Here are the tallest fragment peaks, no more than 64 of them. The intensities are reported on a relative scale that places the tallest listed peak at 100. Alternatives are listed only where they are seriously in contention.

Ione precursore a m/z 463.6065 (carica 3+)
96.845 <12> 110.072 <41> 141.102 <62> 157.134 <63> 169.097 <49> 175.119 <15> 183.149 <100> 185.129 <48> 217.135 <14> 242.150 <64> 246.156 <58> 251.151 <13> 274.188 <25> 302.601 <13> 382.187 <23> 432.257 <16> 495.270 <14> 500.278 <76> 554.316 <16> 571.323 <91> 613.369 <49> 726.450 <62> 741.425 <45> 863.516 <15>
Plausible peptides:
1. APIPFHLLPEVR (0.99)
Modifications: none
Monoisotopic mass: 1387.7976 Da
Backbone bonds with an ion: 8 of 11
Order taken from the database: A1-P2, P4-F5, P9-E10
Labelled peaks: y1 (175.119) | y2 (274.188) | y4 (500.278) | y5 (613.369) | y6 (726.450) | y7 (863.516) | y7^2 (432.257) | y9^2 (554.316) | b2 (169.097) | a2 (141.102) | internal HL (251.151) | internal PFH (382.187) | internal IPFH (495.270) | Imm-H (110.072)

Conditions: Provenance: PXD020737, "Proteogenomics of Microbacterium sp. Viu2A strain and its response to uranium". Material from Microbacterium sp. was analysed. Experimental condition: strain: Viu2A. Protease for the digest: trypsin. Measured on Q Exactive HF.